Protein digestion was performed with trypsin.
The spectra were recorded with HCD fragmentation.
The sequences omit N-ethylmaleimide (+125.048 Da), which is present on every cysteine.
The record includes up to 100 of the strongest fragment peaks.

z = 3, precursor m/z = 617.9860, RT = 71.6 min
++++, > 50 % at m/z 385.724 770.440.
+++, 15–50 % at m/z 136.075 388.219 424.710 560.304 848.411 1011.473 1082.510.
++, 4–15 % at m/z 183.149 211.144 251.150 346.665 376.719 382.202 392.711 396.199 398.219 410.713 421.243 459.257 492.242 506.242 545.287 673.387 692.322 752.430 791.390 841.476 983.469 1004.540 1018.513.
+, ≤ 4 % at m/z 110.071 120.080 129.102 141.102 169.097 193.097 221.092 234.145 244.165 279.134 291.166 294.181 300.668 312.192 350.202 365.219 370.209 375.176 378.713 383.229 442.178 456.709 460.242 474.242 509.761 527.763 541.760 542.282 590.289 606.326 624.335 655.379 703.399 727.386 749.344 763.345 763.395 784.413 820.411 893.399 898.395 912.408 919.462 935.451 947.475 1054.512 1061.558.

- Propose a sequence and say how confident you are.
  LHFFM(ox)VGYAPLTAPGSK (confident, 99%)

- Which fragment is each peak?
  y2 234.145
y3 291.166
y4 388.219
y5 459.257
y6 560.304
y7 673.387
y8 770.440
y8²⁺ 385.724
y9 841.476
y9²⁺ 421.243
y10 1004.540
y11 1061.558
b2 251.150
b3 398.219
b4 545.287
b5 692.322
b5²⁺ 346.665
b6 791.390
b6²⁺ 396.199
b7 848.411
b7²⁺ 424.710
b8 1011.473
b8²⁺ 506.242
b9 1082.510
b9²⁺ 541.760
b10²⁺ 590.289
y1-H2O 129.102
y4-H2O 370.209
y7-H2O 655.379
y8-H2O 752.430
y8-H2O²⁺ 376.719
b7-CH4SO 784.413
b8-CH4SO 947.475
b9-CH4SO 1018.513
a6 763.395
a9 1054.512
int AP-CO 141.102
int AP 169.097
int PL-CO 183.149
int GY-CO 193.097
int PL 211.144
int GY 221.092
int PLT-H2O 294.181
int PLT 312.192
int APLT 383.229
int FFM(ox) 442.178
immonium H 110.071
immonium F 120.080
immonium Y 136.075

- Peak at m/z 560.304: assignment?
  m/z 560.304 is y6: the last 6 residues (TAPGSK), charge 1+.